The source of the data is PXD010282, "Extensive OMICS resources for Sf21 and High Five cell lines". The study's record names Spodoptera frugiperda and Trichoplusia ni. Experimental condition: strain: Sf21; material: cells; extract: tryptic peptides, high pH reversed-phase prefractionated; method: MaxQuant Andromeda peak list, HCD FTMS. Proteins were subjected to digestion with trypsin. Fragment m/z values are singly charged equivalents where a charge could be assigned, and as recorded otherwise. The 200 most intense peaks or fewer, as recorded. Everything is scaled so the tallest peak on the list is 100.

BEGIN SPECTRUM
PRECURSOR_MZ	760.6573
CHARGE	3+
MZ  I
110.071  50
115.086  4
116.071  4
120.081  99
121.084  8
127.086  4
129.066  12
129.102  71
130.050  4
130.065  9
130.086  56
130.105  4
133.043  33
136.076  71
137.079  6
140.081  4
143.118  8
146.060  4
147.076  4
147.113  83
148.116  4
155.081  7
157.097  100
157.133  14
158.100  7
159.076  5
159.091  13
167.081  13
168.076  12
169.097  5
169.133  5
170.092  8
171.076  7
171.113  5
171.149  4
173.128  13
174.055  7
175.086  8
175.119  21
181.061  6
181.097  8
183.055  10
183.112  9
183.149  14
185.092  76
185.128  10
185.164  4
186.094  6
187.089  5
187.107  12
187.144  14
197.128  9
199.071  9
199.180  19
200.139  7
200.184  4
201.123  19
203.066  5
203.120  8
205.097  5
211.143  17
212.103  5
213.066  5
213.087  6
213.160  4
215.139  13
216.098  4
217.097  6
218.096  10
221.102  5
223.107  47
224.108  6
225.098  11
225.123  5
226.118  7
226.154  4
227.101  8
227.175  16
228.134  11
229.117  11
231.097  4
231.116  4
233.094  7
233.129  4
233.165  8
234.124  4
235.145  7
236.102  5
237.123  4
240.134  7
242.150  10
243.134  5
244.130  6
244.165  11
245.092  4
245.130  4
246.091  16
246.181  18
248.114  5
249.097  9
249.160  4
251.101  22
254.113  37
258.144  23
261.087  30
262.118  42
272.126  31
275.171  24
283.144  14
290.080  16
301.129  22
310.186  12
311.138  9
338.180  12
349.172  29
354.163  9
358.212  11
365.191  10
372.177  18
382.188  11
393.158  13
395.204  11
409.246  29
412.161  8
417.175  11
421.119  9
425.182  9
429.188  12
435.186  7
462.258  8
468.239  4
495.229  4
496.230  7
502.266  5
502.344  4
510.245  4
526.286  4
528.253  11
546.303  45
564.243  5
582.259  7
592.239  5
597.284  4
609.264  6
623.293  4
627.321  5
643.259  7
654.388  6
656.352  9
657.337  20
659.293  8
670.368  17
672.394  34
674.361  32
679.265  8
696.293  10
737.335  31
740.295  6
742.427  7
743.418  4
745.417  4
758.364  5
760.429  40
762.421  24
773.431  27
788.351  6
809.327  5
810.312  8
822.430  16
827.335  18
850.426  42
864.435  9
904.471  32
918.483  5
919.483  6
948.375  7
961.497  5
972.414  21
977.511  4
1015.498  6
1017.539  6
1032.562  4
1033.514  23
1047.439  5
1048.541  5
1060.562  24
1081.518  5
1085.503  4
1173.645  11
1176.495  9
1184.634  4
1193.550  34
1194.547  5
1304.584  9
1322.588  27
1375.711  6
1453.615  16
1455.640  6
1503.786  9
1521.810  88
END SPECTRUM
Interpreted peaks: 147.11 = y1; 246.18 = y2; 409.25 = y3; 546.30 = y4; 674.36 = y5; 773.43 = y6; 904.47 = y7; 1033.51 = y8; 1193.55 = y9; 1322.59 = y10; 1453.62 = y11; 185.09 = b2; 272.13 = b3; 435.19 = b4; 582.26 = b5; 696.29 = b6; 827.34 = b7; 129.10 = y1-H2O; 130.09 = y1-NH3; 657.34 = y5-NH3; 1015.50 = y8-H2O; 1304.58 = y10-H2O; 167.08 = b2-H2O; 254.11 = b3-H2O; 417.18 = b4-H2O; 564.24 = b5-H2O; 679.27 = b6-NH3; 809.33 = b7-H2O; 810.31 = b7-NH3; 157.10 = a2; 244.13 = a3; 200.14 = int(VQ-CO); 203.12 = int(MV-CO); 218.10 = int(NM-CO); 223.11 = int(SY-CO); 228.13 = int(VQ); 231.12 = int(MV); 233.09 = int(SY-H2O); 234.12 = int(FN-CO); 246.09 = int(NM); 251.10 = int(SY); 262.12 = int(FN); 283.14 = int(YF-CO); 290.08 = int(EC[+57.0215]); 301.13 = int(HY); 311.14 = int(YF); 365.19 = int(VQH); 393.16 = int(FNM); 421.12 = int(MEC[+57.0215]); 425.18 = int(YFN); 429.19 = int(QHY); 496.23 = int(MVQH); 528.25 = int(VQHY); 609.26 = int(PSYFN); 110.07 = Imm-H; 120.08 = Imm-F; 133.04 = Imm-C(cam); 136.08 = Imm-Y; 121.08 = Imm-F isotope; 137.08 = Imm-Y isotope; 148.12 = y1 isotope; 158.10 = a2 isotope; 186.09 = b2 isotope; 224.11 = int(SY-CO) isotope; 1194.55 = y9 isotope
Candidate: SPSYFNMMEC[+57.0215]EMVQHYVK
Estimated confidence: 0.99
Mods: carbamidomethylation on C10
Mass error: -0.8 ppm
Matched intensity: 53%
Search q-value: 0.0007
Order taken from the database: S1-P2